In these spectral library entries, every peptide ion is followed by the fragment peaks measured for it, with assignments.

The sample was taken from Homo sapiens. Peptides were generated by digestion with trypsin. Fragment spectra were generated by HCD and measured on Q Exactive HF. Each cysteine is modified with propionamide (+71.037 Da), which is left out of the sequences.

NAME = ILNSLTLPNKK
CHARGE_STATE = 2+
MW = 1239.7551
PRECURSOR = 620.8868
# mass/charge, rel_int, ion
86.0970, 999, Imm-L/I
322.1879, 850, 
199.1806, 460, a2
486.3054, 427, y4
1014.5944, 416, y9
129.1024, 370, y1-H2O
547.3098, 341, 
700.4363, 266, y6
120.0810, 248, 
227.1753, 246, b2
110.0716, 228, 
175.1187, 217, 
996.5692, 203, 
900.5570, 197, y8
147.1128, 162, y1
1000.5432, 161, 
136.0758, 142, 
217.1336, 132, 
242.1503, 131, 
698.3971, 129, 
811.4769, 129, 
1113.5385, 116, 
340.1986, 115, internal PNK
813.5258, 112, y7
130.0866, 93, y1-NH3
801.3612, 92, 
101.0714, 92, 
914.4526, 92, 
612.3216, 86, 
507.8019, 85, y9^2
901.4942, 83, 
538.8016, 81, 
883.4122, 81, 
214.1194, 80, 
599.3930, 79, y5
283.1404, 74, 
830.4327, 71, 
740.3367, 69, 
228.1346, 68, 
979.5392, 66, 
556.7941, 65, 
1016.4893, 65, 
564.3433, 64, y10^2
853.4257, 63, 
200.1397, 63, 
341.2182, 63, b3
233.1309, 63, 
102.0553, 62, 
245.1290, 61, 
304.1632, 60, 
235.1189, 59, 
420.1895, 57, 
428.2498, 55, b4
498.7894, 54, y9-H2O^2
1093.5920, 52, 
315.1677, 52, internal LNS
297.1570, 52, internal LNS-H2O
202.0827, 51, 
1006.4921, 51, 
1127.6893, 51, y10
859.4246, 50, 
87.0558, 49, Imm-N
143.1181, 49, 
483.2656, 48, 
611.8242, 46, 
794.4112, 45, 
186.0874, 44, 
261.1261, 44, 
212.1037, 44, 
251.1040, 44, 
1065.5681, 43, 
201.1236, 42, 
300.1562, 42, 
158.0925, 42, 
939.5402, 41, 
305.1627, 41, 
131.1182, 40, 
173.1290, 40, 
908.4716, 40, 
244.1658, 37, 
251.1498, 36, 
604.3115, 36, 
577.3141, 36, 
469.2782, 36, y4-NH3
461.7594, 35, 
157.1338, 34, 
584.3581, 34, 
115.0873, 34, 
624.3694, 34, b6-H2O
226.1546, 33, 
726.3600, 33, 
275.2089, 33, y2
159.0772, 33, 
410.2382, 33, b4-H2O
288.2042, 32, 
240.1356, 32, 
112.0872, 31, 
169.1336, 31, 
187.1447, 30, 
1027.5365, 30, 
//
Match confidence: 0.99

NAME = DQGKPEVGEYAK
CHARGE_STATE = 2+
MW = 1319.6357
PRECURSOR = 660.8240
# mass/charge, rel_int, ion
892.4433, 999, y8
129.1024, 902, y1-H2O
282.1809, 424, 
186.1237, 394, 
272.1600, 344, 
147.1129, 321, y1
248.1614, 318, 
276.1561, 287, 
244.0929, 257, b2
175.1194, 208, 
258.1447, 183, 
215.1395, 166, 
361.2438, 163, 
301.1140, 146, b3
243.1339, 145, 
641.3054, 140, 
136.0758, 139, Imm-Y
303.3970, 138, 
390.2434, 135, 
628.8409, 128, 
1077.5657, 122, y10
629.3553, 118, 
358.2556, 117, 
401.2124, 117, 
300.1921, 115, 
130.0866, 114, y1-NH3
240.1347, 114, 
133.0609, 110, 
227.0660, 109, b2-NH3
201.1233, 107, y2-NH3
515.2927, 104, 
1001.4590, 104, 
567.2770, 104, y5
381.2140, 100, y3
666.3453, 100, y6
329.1910, 95, 
651.8182, 92, precursor-H2O^2
389.2415, 92, 
101.0715, 92, Imm-Q
301.1913, 89, 
597.3176, 89, 
183.1132, 87, 
102.0557, 85, Imm-E
746.3423, 85, 
129.1125, 82, 
675.2975, 76, internal PEVGEY
734.1846, 75, 
594.8005, 71, y11-NH3^2
603.3058, 70, y11^2
643.4093, 67, 
1020.5393, 67, y9
595.2916, 66, 
385.2852, 66, 
260.1968, 65, 
159.0764, 65, 
394.1732, 65, 
643.3020, 62, 
514.2882, 62, 
230.1491, 61, 
386.2402, 60, 
413.2773, 59, 
357.1759, 58, 
617.6514, 57, 
867.3870, 56, 
332.2339, 55, 
568.2699, 54, 
218.1485, 52, y2
155.0814, 46, 
384.2044, 43, 
//
Match confidence: 0.99

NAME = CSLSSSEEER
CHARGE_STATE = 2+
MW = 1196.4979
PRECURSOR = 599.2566
# mass/charge, rel_int, ion
823.3433, 999, y7
104.0170, 742, 
936.4271, 629, y8
1077.4729, 444, 
736.3101, 426, y6
243.0978, 362, 
262.0862, 353, b2
147.0588, 341, a1
86.0970, 310, Imm-L/I
357.1593, 297, b3-H2O
1023.4631, 255, y9
234.0918, 243, a2
157.0609, 241, 
883.3878, 218, 
129.1026, 196, 
342.1671, 196, 
649.2797, 195, y5
175.1198, 159, y1
84.0815, 152, 
375.1714, 146, b3
114.0553, 131, 
130.0327, 129, 
244.0747, 123, b2-H2O
251.1027, 113, 
1024.4541, 112, 
147.1129, 110, 
314.1724, 107, 
796.3582, 105, 
110.0716, 104, 
229.1185, 103, 
571.3149, 97, 
304.1626, 88, y2
201.1240, 86, internal SL
173.1287, 80, internal SL-CO
536.2856, 77, 
136.0761, 76, 
590.2794, 75, 
84.0451, 72, Imm-E-H2O
102.0556, 71, Imm-E
805.3306, 65, y7-H2O
129.0662, 64, 
687.3652, 62, 
240.0989, 61, 
130.0866, 56, 
101.0713, 56, 
562.2480, 53, y4
269.1613, 49, 
303.4055, 47, 
433.2048, 46, y3
739.3389, 41, 
815.4138, 41, 
1005.4545, 40, y9-H2O
589.7697, 40, 
258.1101, 38, 
798.3967, 38, 
1059.4622, 38, 
356.1935, 37, 
918.4136, 37, y8-H2O
139.0503, 36, 
1033.4423, 35, 
287.1739, 35, 
111.0560, 35, 
244.1659, 34, 
252.1360, 34, 
211.1080, 33, 
486.2129, 31, 
205.4594, 31, 
189.0701, 31, 
444.1948, 30, b4-H2O
399.2137, 30, 
217.0637, 30, 
526.2157, 28, 
787.3152, 28, 
581.3131, 28, 
340.1511, 27, 
436.0698, 27, 
205.4776, 26, 
582.2578, 26, 
417.1831, 25, 
285.1583, 24, 
157.1344, 24, 
567.7919, 24, 
498.3387, 24, 
514.2584, 24, 
288.1517, 23, 
184.3752, 23, 
581.7450, 23, 
86.0611, 23, 
183.1132, 23, internal SL-H2O
202.0821, 23, 
322.1866, 23, 
362.2039, 22, 
148.0603, 22, a1 13C
581.5101, 22, 
919.4046, 22, y8-NH3
329.1973, 22, 
865.3935, 22, 
241.0847, 21, 
158.0929, 21, y1-NH3
592.3213, 21, 
//
Match confidence: 0.99

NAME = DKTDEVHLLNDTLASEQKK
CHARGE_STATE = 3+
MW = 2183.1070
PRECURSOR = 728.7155
# mass/charge, rel_int, ion
690.3839, 999, y6
971.0032, 891, y17^2
1133.5830, 858, y10
1246.6538, 749, y11
226.1188, 746, b2-H2O
964.4494, 719, 
680.3350, 715, 
413.1888, 648, b7^2
667.8279, 631, 
720.3683, 578, 
175.1190, 553, 
619.3397, 517, y5
200.1391, 517, 
688.3110, 504, b6
803.4615, 493, y7
244.1292, 490, b2
825.3632, 486, b7
873.4247, 484, 
615.2686, 483, 
908.9450, 482, 
723.0425, 481, precursor-NH3^3
723.3617, 440, 
1077.5233, 427, 
920.4698, 414, y16^2
719.8502, 411, 
1187.6016, 394, 
697.3181, 393, 
749.3713, 393, 
695.3331, 354, 
691.3479, 351, 
303.3896, 341, 
240.1342, 316, 
469.7340, 312, b8^2
602.2888, 310, 
904.5062, 310, y8
711.3463, 307, 
962.4756, 299, y17-NH3^2
1019.5182, 297, y9
640.8101, 291, b11^2
826.3848, 288, 
748.9016, 278, y13^2
710.3331, 250, 
682.3206, 249, b12-H2O^2
242.1498, 244, 
938.4482, 243, b8
689.3348, 243, 
272.1711, 239, 
719.3540, 238, 
582.2519, 235, 
877.4197, 233, 
1116.5621, 229, y10-NH3
299.1709, 228, 
595.3080, 228, 
1046.4862, 227, 
891.9239, 222, 
1360.7582, 220, y12 13C
808.4125, 214, 
244.1639, 213, 
722.7076, 212, precursor-H2O^3
909.9351, 212, 
228.1347, 211, 
209.0917, 206, 
899.4158, 200, 
1359.7500, 200, y12
694.3778, 200, 
466.2776, 198, 
961.9890, 197, y17-H2O^2
276.1312, 194, 
696.8811, 194, 
1003.4973, 193, 
167.0930, 190, 
601.2968, 184, 
201.1229, 184, 
705.8741, 182, 
403.2675, 180, y3
952.4821, 179, 
621.2662, 179, 
797.3992, 179, 
666.2916, 178, 
251.1498, 177, 
1098.5269, 177, 
977.9418, 176, 
412.2551, 174, 
1115.5695, 173, y10-H2O
683.3339, 173, 
731.3797, 172, 
1132.5831, 172, 
894.4521, 170, 
583.2758, 170, 
659.3061, 169, 
895.3804, 167, 
258.1456, 167, y4-NH3^2
217.0814, 165, 
213.0874, 165, 
892.4149, 163, 
171.1122, 163, 
717.3720, 162, 
1008.5089, 158, 
216.0970, 158, 
159.0923, 156, 
//
Match confidence: 0.99